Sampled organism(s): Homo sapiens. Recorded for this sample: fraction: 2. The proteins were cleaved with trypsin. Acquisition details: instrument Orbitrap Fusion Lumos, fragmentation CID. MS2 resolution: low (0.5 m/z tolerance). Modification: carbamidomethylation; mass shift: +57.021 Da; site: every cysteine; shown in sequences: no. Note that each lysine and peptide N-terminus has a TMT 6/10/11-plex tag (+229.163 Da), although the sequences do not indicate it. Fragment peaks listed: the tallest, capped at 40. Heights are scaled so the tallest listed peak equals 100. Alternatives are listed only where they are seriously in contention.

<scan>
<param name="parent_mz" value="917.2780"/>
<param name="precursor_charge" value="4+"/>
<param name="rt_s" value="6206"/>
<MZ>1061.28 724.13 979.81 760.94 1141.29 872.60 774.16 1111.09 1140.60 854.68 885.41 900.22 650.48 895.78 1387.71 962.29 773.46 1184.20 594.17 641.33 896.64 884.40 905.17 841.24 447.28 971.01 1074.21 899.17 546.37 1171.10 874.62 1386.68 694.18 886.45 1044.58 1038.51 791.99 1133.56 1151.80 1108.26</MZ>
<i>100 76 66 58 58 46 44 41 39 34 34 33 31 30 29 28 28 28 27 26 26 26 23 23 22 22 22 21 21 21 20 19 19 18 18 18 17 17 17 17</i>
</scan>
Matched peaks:
y2	447.28
y3	546.37
y11	1386.68
y11²⁺	694.18
y12²⁺	872.60
y14²⁺	979.81
y15²⁺	1061.28
y16²⁺	1111.09
y17²⁺	1184.20
b8²⁺	594.17
b9²⁺	650.48
b10²⁺	724.13
b11²⁺	773.46
b14²⁺	962.29
b15²⁺	1140.60
b15³⁺	760.94
b24³⁺	1074.21
b2-NH3 or b9-H2O²⁺	641.33
Best candidate: KATGSPVSIFVYDVKPGAEEQTQVAK
Conf.: highly likely, 90%
Modifications: only the fixed ones
Calculated monoisotopic mass: 3665.0851 Da
Mass error: -0.6 ppm
Organism: Homo sapiens
Residues the ladder does not order: K1-S8, D13-V14, P16-Q23, A25-K26